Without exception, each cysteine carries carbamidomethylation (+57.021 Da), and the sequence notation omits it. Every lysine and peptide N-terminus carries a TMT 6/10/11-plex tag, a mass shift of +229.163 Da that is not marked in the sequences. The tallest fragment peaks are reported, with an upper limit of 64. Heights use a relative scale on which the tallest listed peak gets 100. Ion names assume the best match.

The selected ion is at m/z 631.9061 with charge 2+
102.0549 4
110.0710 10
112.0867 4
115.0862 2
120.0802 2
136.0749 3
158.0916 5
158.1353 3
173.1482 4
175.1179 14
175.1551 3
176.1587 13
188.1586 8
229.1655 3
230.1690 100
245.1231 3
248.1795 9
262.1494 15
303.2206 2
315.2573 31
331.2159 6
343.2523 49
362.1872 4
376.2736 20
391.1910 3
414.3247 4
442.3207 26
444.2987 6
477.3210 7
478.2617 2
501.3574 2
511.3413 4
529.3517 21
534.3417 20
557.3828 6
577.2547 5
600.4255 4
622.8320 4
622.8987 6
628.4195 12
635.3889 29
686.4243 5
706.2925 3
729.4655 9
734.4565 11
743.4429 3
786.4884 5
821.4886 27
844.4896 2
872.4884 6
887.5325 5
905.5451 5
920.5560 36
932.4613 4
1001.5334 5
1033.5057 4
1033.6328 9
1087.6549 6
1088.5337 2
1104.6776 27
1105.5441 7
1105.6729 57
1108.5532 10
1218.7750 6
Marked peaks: 230.17 intact tag | 315.26 a(1) | 343.25 b(1) | 376.27 y(1) | 414.32 a(2) | 442.32 b(2) | 477.32 y(2) | 501.36 a(3) | 511.34 b(3)-H2O | 529.35 b(3) | 534.34 y(3) | 600.43 a(4) | 622.90 parent-H2O^2 | 628.42 b(4) | 635.39 y(4) | 729.47 b(5) | 734.46 y(5) | 786.49 b(6) | 821.49 y(6) | 887.53 b(7) | 920.56 y(7)
Ranking:
1. IVSVTGTK: 99%
PTMs: only the fixed ones | Elemental formula: C51[13C]8H105N11[15N]2O16 | Monoisotopic mass: 1261.8011 Da | Intensity explained: 58% | Bond coverage: 7 of 7 | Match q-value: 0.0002 | Protein: K Homology domain-containing protein (NEMVEDRAFT_v1g236828, A7S1C6) | Measured neutral mass: 1261.798 Da | Residues the ladder does not order: none

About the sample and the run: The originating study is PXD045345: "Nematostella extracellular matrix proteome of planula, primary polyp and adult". Sample source (organism): Nematostella vectensis. Sample conditions: material: decellularized mesoglea (extracellular matrix). Peptides were generated by digestion with trypsin. Measurements were performed with Q Exactive as the instrument.